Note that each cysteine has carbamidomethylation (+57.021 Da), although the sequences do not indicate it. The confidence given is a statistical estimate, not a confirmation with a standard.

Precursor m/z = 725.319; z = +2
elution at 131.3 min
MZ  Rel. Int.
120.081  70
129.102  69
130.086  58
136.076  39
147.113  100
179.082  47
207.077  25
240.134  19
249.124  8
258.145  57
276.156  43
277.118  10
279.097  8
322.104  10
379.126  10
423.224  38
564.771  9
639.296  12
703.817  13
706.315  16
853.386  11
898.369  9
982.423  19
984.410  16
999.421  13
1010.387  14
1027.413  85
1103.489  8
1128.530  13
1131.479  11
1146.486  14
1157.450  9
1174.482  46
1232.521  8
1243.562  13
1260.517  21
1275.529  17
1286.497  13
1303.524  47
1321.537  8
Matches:
- [Carbamyl]-YDGFRESEFEK (0.99)
Mods: carbamylation on the N-terminus | Elemental formula: C64H88N16O23 | Monoisotopic mass: 1448.6208 Da | Matched intensity: 85% | Protein: FACT complex subunit SSRP1 (SSRP1, Q08945) | Position in protein: 74-84 | Taxon: Homo sapiens | Observed mass: 1448.623 Da | Residues the ladder does not order: F4-E6
Ion assignments: 120.081 [imm(F)], 129.102 [y1-H2O], 130.086 [y1-NH3], 136.076 [imm(Y)], 147.113 [y1], 179.082 [a1], 207.077 [b1], 249.124 [int EF-CO], 258.145 [y2-H2O], 276.156 [y2], 277.118 [int EF], 322.104 [b2], 379.126 [b3], 423.224 [y3], 564.771 [y9(2+)], 639.296 [y5], 898.369 [b7], 999.421 [a8], 1010.387 [b8-NH3], 1027.413 [b8], 1128.530 [y9], 1146.486 [a9], 1157.450 [b9-NH3], 1174.482 [b9], 1243.562 [y10], 1275.529 [a10], 1286.497 [b10-NH3], 1303.524 [b10]

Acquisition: The sample under study is from Homo sapiens. Conditions of this sample: strain: HEK293T; material: cells; method: Q Exactive, data-dependent MS/MS. The digestion used trypsin. The fragmentation method was HCD.